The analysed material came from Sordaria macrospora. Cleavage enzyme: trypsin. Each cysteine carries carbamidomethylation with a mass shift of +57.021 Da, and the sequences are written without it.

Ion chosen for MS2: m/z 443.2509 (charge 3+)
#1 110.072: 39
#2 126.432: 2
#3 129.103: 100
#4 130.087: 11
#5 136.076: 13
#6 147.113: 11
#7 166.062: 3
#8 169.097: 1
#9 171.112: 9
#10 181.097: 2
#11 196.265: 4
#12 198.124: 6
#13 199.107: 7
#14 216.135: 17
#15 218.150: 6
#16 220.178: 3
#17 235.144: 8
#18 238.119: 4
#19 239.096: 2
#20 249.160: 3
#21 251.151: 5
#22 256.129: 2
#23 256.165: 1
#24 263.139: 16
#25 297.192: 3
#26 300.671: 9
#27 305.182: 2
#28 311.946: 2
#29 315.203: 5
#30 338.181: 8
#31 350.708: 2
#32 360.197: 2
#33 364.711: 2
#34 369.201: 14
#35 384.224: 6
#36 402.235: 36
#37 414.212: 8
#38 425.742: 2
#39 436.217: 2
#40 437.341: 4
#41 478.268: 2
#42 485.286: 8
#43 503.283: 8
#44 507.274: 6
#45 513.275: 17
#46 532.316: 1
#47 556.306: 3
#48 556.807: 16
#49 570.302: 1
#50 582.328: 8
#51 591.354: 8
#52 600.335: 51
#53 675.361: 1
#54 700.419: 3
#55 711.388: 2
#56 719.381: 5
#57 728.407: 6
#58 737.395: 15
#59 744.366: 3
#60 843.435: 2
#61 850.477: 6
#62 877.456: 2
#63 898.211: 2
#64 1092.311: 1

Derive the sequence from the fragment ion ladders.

The precursor is at m/z 443.2509, its charge is 3+, and its neutral mass is 1326.731 Da.

We read the y series from the C-terminus, starting from water plus a proton (19.018):
y1 147.113: +128.095 = K
y2 218.150: +71.037 = A
y3 305.182: +87.032 = S
y4 402.235: +97.053 = P
y5 503.283: +101.048 = T
y6 600.335: +97.052 = P
y7 737.395: +137.060 = H
y8 850.477: +113.082 = L/I
Last y ion to whole peptide (MH+): 477.26 = an unassigned stretch

b series read N-terminus first; origin at a proton (1.007):
b2 216.135: +215.128 = a gap (could be K + S, in either order)
b3 315.203: +99.068 = V
b4 478.268: +163.065 = Y
b5 591.354: +113.086 = L/I
b6 728.407: +137.053 = H

So far the sequence reads {215.128}VYLHPTPSAK, with masses in place of the unread parts. Any L could be I.

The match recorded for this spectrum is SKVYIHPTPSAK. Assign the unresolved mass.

The gap of 215.128 is SK, calculated 215.127.
Total: 1326.730 Da calculated, 1326.731 Da from the precursor.

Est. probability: 0.99
Peaks accounted for:
y1 147.113
y2 218.150
y3 305.182
y4 402.235
y5 503.283
y6 600.335
y6^2 300.671
y7 737.395
y7^2 369.201
y8 850.477
y8^2 425.742
y9^2 507.274
y10^2 556.807
b2 216.135
b3 315.203
b4 478.268
b5 591.354
b6 728.407
b6^2 364.711
y1-H2O 129.103
y1-NH3 130.087
y4-H2O 384.224
y6-H2O 582.328
y7-H2O 719.381
y7-H2O^2 360.197
b2-H2O 198.124
b2-NH3 199.107
b3-H2O 297.192
b6-NH3 711.388
a6 700.419
internal-VY-CO 235.144
internal-PSA-H2O 238.119
internal-IH 251.151
internal-PSA 256.129
internal-VY 263.139
internal-YIH 414.212
imm H 110.072
imm Y 136.076